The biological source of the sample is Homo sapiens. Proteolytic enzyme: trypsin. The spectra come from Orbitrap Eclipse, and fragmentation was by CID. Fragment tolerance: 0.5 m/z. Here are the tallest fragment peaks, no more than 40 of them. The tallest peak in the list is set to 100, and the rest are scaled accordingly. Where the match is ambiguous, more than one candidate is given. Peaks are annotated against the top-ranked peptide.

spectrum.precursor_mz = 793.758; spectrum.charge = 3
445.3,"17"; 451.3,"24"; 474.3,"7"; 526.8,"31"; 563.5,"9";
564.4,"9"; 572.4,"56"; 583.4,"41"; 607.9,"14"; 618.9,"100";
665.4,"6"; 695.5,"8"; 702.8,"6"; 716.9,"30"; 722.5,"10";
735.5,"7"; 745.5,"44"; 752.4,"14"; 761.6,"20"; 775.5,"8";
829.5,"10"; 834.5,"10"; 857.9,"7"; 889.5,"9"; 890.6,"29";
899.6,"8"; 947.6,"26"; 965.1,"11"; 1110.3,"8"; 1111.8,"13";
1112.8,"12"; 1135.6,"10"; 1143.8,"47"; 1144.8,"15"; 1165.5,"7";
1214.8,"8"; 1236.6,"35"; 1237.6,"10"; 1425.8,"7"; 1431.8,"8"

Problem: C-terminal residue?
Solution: Lysine, K.

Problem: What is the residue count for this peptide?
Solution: Length: 17 residues.

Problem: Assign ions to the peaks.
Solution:
445.3 → b_5++
451.3 → y_1
474.3 → y_7++
526.8 → b_6++
563.5 → y_9-H2O++
564.4 → y_2
572.4 → y_9++
583.4 → b_7++
607.9 → y_10++
618.9 → b_8++
665.4 → y_3
695.5 → b_3
716.9 → b_10++
722.5 → y_4
745.5 → b_11++
752.4 → b_4
775.5 → y_5-H2O
829.5 → b_13++
857.9 → b_14++
889.5 → b_5
890.6 → y_6
899.6 → b_15-H2O++
947.6 → y_7
965.1 → b_16++
1143.8 → y_9
1144.8 → y_9 M+1
1165.5 → b_7
1214.8 → y_10
1236.6 → b_8
1237.6 → b_8 M+1

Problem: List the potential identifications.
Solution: [TMTpro]-DC[Carbamidomethyl]DGHYLAPVGPAGTLK[TMTpro] (0.99)

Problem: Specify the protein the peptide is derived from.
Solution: Fascin-2 (FSCN2, O14926), residues 223 to 239.

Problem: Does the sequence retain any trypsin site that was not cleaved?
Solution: No missed sites.